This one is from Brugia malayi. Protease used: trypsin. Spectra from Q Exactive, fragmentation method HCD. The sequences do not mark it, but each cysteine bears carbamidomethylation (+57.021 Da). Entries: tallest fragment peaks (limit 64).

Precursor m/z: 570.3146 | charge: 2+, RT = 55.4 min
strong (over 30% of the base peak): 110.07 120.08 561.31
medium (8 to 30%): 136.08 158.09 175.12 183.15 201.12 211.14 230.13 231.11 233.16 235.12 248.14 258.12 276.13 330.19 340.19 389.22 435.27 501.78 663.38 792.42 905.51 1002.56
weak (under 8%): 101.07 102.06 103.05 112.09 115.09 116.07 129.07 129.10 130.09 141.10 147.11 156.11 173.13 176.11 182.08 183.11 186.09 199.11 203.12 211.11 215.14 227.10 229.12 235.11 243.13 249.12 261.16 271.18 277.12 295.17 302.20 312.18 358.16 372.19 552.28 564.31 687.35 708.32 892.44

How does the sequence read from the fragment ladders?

The neutral mass is 1138.615 Da for the 2+ precursor at m/z 570.3146.

With water plus a proton (19.018) as the starting point, the y ladder from the C-terminus reads:
y1 175.12: +156.10 = R
y3 435.27: +260.15 = a gap consistent with F + L/I
y4 564.31: +129.04 = E
y5 663.38: +99.07 = V
y6 792.42: +129.04 = E
y7 905.51: +113.09 = L/I
y8 1002.56: +97.05 = P
Last y ion to MH+: 137.06 = H

Sequence with mass gaps: HPLEVE<gap 260.15>R. Leu and Ile weigh the same, so both are written L.

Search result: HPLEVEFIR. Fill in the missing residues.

The gap of 260.15 is FI, calculated 260.152.
Its calculated mass is 1138.613 Da, and the precursor gives 1138.615.

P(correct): 0.99
Matched peaks: [(102.06, "immonium E"), (110.07, "immonium H"), (112.09, "immonium R-NH3"), (120.08, "immonium F"), (158.09, "y1-NH3"), (175.12, "y1"), (183.15, "int(PL-CO)"), (201.12, "int(EV-CO)"), (211.11, "int(EV-H2O)"), (211.14, "int(PL)"), (215.14, "int(LE-CO)"), (229.12, "int(EV)"), (233.16, "int(FI-CO)"), (235.12, "b2"), (243.13, "int(LE)"), (249.12, "int(EF-CO)"), (261.16, "int(FI)"), (271.18, "y2-NH3"), (277.12, "int(EF)"), (330.19, "b3-H2O"), (340.19, "int(PLE)"), (358.16, "int(EVE)"), (435.27, "y3"), (501.78, "y8^2+"), (561.31, "parent-H2O^2+"), (564.31, "y4"), (663.38, "y5"), (687.35, "b6-H2O"), (792.42, "y6"), (905.51, "y7"), (1002.56, "y8")]